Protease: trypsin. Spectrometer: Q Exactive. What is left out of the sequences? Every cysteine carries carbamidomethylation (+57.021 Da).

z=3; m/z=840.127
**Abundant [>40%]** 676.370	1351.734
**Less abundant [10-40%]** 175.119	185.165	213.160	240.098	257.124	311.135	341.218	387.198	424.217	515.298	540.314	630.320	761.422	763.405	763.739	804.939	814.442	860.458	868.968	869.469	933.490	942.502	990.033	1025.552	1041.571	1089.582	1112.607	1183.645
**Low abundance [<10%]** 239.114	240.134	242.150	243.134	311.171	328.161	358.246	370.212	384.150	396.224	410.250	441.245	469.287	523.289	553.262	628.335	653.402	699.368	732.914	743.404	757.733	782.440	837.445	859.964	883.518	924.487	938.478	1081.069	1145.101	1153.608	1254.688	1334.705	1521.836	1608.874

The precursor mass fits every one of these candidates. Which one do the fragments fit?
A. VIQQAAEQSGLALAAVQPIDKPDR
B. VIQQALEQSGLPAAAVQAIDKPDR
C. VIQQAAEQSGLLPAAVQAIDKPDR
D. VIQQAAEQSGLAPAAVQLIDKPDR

Answer: B (VIQQALEQSGLPAAAVQAIDKPDR). Matching b and y ions: 14 for A, 29 for B, 19 for C and 14 for D.

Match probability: 99%
Matched peaks:
  175.119 y1+
  185.165 a2+
  213.160 b2+
  240.134 PAA internal
  242.150 IQ internal
  243.134 LE internal
  257.124 QQ internal
  311.171 PAAA internal
  328.161 QQA internal
  341.218 b3+
  370.212 IQQ internal
  387.198 y3+
  441.245 IQQA internal
  515.298 y4+
  523.289 b5-NH3+
  540.314 b5+
  630.320 y5+
  653.402 b6+
  676.370 y13++
  732.914 y14++
  743.404 y6+
  761.422 y15++
  782.440 b7+
  804.939 y16++
  814.442 y7+
  859.964 y17-H2O++
  860.458 y17-NH3++
  868.968 y17++
  869.469 y17++ M+1
  924.487 y8-H2O+
  933.490 y18++
  942.502 y8+
  990.033 y19++
  1025.552 y20++
  1041.571 y9+
  1081.069 y21-NH3++
  1089.582 y21++
  1112.607 y10+
  1145.101 y22-NH3++
  1153.608 y22++
  1183.645 y11+
  1254.688 y12+
  1334.705 y13-NH3+
  1351.734 y13+
  1521.836 y15+
  1608.874 y16+